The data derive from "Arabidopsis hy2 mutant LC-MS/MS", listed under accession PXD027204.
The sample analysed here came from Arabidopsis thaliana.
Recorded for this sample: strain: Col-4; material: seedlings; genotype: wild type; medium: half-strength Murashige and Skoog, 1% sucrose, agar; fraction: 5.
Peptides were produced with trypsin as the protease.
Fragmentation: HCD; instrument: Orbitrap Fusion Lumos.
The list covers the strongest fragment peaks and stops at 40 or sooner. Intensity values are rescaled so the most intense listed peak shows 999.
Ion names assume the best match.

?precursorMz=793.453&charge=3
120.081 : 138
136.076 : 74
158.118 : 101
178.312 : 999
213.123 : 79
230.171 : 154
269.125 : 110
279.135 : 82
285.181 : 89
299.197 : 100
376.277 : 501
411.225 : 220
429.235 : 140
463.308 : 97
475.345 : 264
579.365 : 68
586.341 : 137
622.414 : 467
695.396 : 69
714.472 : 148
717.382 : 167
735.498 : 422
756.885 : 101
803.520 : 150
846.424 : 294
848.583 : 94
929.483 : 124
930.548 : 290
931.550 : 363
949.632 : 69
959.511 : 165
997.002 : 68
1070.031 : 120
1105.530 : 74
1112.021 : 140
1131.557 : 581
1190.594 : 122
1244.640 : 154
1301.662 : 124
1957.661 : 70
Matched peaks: 1131.56 (b8) | 376.28 (y1) | 622.41 (y3) | 735.50 (y4) | 846.42 (b5) | 475.35 (y2) | 717.38 (b4) | 959.51 (b6) | 230.17 (whole tag) | 1244.64 (b9) | 120.08 (imm(F)) | 586.34 (b3) | 1301.66 (b10) | 848.58 (y5) | 949.63 (y6)
Ranking:
  (tmt)-DQIMELGDIGQTIIFVK(tmt), 0.99
Chemical formula: C102[13C]8H182N22[15N]2O31S
Share of listed intensity explained: 48%
Bond coverage: 13 of 16
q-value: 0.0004
Residues whose order the peaks leave open: D1-I3, G7-D8